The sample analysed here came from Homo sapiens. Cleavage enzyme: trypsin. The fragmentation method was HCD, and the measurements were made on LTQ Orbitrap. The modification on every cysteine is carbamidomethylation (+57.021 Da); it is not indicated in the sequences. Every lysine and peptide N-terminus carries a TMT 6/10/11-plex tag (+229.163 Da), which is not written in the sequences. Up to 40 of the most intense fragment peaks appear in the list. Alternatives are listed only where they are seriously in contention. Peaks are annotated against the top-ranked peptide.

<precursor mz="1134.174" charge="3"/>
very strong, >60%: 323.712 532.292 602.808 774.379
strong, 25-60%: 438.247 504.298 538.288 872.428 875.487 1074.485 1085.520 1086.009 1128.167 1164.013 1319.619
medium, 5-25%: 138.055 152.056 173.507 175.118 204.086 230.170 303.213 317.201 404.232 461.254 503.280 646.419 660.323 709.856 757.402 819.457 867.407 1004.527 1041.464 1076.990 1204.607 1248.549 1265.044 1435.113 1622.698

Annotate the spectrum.
y_1 175.118 | tag ion 230.170 | b_1 317.201 | y_3^2 323.712 | b_2 404.232 | y_6^2 438.247 | b_3 461.254 | a_4 504.298 | b_4 532.292 | y_8^2 538.288 | y_9^2 602.808 | y_3 646.419 | y_10^2 660.323 | y_11^2 709.856 | b_6 757.402 | y_12^2 774.379 | y_14^2 867.407 | b_7 872.428 | y_6 875.487 | y_7 1004.527 | y_17^2 1041.464 | b_9 1074.485 | y_18^2 1076.990 | precursor-H2O^3 1128.167 | y_20^2 1164.013 | y_9 1204.607 | b_11 1248.549 | y_22^2 1265.044 | y_25^2 1435.113

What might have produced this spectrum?
SSGAPQDSDSSATCSADEVDEAEGGDKNR [99%]